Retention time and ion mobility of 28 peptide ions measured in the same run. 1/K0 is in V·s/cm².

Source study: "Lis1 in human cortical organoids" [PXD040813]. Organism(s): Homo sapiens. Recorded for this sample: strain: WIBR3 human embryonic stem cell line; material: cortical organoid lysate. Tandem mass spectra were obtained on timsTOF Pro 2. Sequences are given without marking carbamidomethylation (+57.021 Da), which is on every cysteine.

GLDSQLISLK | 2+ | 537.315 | 50.5 min | 0.858
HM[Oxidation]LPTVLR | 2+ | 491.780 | 23.6 min | 0.833
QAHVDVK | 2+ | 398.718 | 0.3 min | 0.731
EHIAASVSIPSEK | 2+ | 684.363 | 29.1 min | 0.931
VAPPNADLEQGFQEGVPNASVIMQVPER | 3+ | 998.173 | 72.3 min | 1.014
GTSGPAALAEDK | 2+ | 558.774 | 16.9 min | 0.847
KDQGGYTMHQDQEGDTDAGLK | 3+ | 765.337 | 18.0 min | 0.866
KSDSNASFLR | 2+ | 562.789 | 11.4 min | 0.845
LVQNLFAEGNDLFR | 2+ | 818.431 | 70.7 min | 1.016
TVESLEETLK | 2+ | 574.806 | 37.4 min | 0.851
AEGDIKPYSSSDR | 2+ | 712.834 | 11.0 min | 0.921
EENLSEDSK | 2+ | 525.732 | 5.5 min | 0.817
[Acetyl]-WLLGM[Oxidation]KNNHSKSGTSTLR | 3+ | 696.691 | 42.5 min | 0.916
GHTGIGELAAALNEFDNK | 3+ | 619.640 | 67.8 min | 0.822
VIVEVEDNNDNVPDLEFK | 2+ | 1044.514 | 62.5 min | 1.138
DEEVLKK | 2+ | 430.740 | 5.2 min | 0.741
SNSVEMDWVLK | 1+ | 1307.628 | 56.4 min | 1.540
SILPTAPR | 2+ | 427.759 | 30.2 min | 0.761
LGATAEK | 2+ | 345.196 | 2.9 min | 0.655
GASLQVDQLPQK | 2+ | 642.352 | 33.2 min | 0.907
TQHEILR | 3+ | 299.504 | 5.4 min | 0.641
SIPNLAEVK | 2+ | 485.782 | 36.8 min | 0.796
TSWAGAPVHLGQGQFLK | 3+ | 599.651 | 53.6 min | 0.795
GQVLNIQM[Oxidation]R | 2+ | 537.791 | 23.7 min | 0.833
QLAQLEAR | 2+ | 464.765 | 18.6 min | 0.801
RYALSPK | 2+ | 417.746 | 7.8 min | 0.787
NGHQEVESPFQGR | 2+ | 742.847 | 18.7 min | 0.946
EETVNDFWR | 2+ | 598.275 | 45.8 min | 0.860